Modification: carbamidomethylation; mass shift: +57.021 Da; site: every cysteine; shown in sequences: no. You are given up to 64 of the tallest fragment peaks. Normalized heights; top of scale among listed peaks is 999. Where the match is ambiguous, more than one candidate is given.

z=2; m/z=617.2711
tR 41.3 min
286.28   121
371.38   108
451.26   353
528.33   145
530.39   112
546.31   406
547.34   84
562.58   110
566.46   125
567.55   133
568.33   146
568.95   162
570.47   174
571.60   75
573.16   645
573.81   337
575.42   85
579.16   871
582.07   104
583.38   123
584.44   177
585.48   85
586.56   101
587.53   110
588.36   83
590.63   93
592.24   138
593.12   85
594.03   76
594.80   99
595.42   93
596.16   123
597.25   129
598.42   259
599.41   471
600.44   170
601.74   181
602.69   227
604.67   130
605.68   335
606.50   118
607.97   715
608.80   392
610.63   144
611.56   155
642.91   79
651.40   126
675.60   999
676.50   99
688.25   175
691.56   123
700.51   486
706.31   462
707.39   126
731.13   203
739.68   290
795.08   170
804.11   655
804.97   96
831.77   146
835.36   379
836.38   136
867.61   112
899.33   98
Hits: {"LGDIECPNCR": "99%"}
Calculated mass: 1232.5278 Da
Share of listed intensity explained: 20%
From protein: DZANK-type domain-containing protein (BB_0661, O51605)
Protein positions: 31-40
Residues whose order the peaks leave open: L1-D3, P7-N8, C9-R10
Marked peaks:
286.28: b3
528.33: b5
546.31: y4
547.34: y4+i
607.97: precursor-H2O^2
688.25: b6
706.31: y5
707.39: y5+i
835.36: y6
836.38: y6+i
899.33: b8

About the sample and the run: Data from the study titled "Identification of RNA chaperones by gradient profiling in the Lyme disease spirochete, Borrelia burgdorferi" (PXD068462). The specimen is from Borreliella burgdorferi. Sample conditions: run type: fraction series; strain: B31-5A4; material: cell lysate; medium: BSK-II medium; extract: glycerol gradient 10-40% fraction; fraction: fraction 1. The protease used was trypsin. Spectra were recorded on LTQ Orbitrap Velos using CID fragmentation. Fragments were measured at unit resolution, so match them within 0.5 m/z.